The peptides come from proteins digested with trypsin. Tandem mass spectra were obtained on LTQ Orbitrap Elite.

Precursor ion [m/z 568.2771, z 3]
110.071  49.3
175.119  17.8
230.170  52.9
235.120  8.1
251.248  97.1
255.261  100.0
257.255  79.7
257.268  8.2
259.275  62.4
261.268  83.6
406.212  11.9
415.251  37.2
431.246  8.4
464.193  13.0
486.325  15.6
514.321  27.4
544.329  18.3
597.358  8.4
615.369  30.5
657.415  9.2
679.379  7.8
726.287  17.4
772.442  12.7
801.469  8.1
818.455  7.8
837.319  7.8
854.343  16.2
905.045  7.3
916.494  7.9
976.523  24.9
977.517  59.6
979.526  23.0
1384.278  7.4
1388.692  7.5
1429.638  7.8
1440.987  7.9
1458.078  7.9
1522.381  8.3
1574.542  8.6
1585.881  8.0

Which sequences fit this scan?
(+229.16)-ANVTPHQFDEC(+57.02)R (high)

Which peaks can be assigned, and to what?
110.07,Imm-H
175.12,y_1
230.17,whole tag
415.25,b_2
464.19,y_3
486.33,a_3
514.32,b_3
597.36,b_4-H2O
615.37,b_4
726.29,y_5
837.32,y_6-NH3
854.34,y_6

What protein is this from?
Collagen type IV alpha-3-binding protein (MGAL_10B081543, A0A8B6HS35), residues 83 to 94.